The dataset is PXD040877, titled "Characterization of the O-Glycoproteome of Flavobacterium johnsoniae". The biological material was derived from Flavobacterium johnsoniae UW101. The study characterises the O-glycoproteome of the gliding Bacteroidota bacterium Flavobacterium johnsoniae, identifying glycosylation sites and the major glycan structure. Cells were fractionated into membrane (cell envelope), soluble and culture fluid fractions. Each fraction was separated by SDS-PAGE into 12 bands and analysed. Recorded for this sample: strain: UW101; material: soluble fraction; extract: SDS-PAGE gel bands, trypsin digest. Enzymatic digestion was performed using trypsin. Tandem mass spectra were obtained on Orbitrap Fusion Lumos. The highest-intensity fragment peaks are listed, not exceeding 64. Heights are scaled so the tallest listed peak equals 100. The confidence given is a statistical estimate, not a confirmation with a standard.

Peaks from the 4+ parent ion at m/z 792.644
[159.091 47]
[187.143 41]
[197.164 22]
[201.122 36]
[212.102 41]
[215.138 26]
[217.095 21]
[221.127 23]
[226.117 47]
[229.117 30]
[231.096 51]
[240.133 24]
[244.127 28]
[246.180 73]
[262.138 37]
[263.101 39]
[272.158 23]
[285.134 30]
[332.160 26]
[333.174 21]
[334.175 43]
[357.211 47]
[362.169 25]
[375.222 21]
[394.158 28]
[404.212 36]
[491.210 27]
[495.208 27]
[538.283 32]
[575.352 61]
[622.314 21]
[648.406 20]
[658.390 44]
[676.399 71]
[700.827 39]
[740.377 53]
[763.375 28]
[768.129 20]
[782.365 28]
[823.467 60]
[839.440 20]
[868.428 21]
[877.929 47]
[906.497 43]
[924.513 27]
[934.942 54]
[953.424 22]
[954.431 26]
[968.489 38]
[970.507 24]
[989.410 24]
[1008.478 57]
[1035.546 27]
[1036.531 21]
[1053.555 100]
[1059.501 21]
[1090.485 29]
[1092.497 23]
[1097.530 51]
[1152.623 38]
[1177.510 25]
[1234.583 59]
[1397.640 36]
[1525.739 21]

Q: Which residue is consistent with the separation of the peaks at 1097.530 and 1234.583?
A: The difference is 137.053, which corresponds to histidine (H), residue mass 137.059.

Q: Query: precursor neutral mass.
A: Mass (neutral) 3166.547 Da, computed as (m/z − 1.00728) × 4.

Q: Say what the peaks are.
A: 1053.555 -> b9, 246.180 -> y2, 676.399 -> b6, 575.352 -> b5, 823.467 -> b7, 1234.583 -> y10, 1008.478 -> y16²⁺, 934.942 -> y15²⁺, 740.377 -> y6, 1097.530 -> y9, 231.096 -> int TE, 357.211 -> y3-H2O, 658.390 -> b6-H2O, 334.175 -> int LYG, 906.497 -> b8-H2O, 187.143 -> int LT-CO, 263.101 -> int FD, 968.489 -> y8, 1152.623 -> b10, 201.122 -> int VT, 1397.640 -> y11, 538.283 -> y4, 229.117 -> int EV, 244.127 -> int DK, 394.158 -> int TYE, 782.365 -> y19³⁺, 763.375 -> y12²⁺, 495.208 -> int TTYE, 1035.546 -> b9-H2O, 924.513 -> b8, 491.210 -> int EVFD, 215.138 -> int LT, 362.169 -> int VFD, 272.158 -> int GLT, 375.222 -> y3, 1525.739 -> y12, 1036.531 -> b9-NH3, 868.428 -> y14-H2O²⁺, 839.440 -> y7, 648.406 -> a6

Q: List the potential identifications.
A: KLYGLTFTEVFDIDKYHEEVTTYEVK 0.99

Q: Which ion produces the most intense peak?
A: Identity of m/z 1053.555: b9 - the first 9 residues (KLYGLTFTE), charge 1+.

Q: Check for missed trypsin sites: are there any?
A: 2, on the C-terminal side of K1 and K15.